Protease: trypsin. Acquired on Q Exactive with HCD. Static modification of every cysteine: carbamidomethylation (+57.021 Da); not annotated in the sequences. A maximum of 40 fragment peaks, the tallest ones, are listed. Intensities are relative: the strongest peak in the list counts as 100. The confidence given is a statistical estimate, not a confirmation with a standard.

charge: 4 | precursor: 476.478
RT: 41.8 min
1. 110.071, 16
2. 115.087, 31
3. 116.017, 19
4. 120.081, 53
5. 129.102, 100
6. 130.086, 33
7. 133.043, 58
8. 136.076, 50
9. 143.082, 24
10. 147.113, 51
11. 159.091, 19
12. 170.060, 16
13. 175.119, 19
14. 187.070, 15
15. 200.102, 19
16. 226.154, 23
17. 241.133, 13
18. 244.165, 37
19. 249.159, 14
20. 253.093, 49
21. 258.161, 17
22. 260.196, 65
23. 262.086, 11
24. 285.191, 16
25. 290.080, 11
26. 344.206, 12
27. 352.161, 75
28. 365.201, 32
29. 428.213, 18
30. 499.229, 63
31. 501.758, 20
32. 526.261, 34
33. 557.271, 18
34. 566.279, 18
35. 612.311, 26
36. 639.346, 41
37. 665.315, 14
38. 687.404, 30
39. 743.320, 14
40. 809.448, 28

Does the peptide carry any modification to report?
No, none to report.

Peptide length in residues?
16 residues.

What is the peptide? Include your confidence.
DHVFLCEGEEPKSDLK
Assignment confidence: near certain, 99%

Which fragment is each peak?
immonium H: 110.071
immonium F: 120.081
y1-H2O+: 129.102
y1-NH3+: 130.086
immonium C(cam): 133.043
y1+: 147.113
EG internal: 187.070
PK internal: 226.154
b2+: 253.093
y2+: 260.196
CE-CO internal: 262.086
CE internal: 290.080
y6++: 344.206
b3+: 352.161
PKSD internal: 428.213
b4+: 499.229
y9++: 501.758
y10-H2O++: 557.271
y10++: 566.279
b5+: 612.311
y6+: 687.404

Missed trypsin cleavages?
Uncut after K12; total 1.

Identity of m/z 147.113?
At m/z 147.113: y1+, corresponding to the last residue (K), charge 1+.

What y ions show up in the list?
y1, y2, y6, y9 and y10.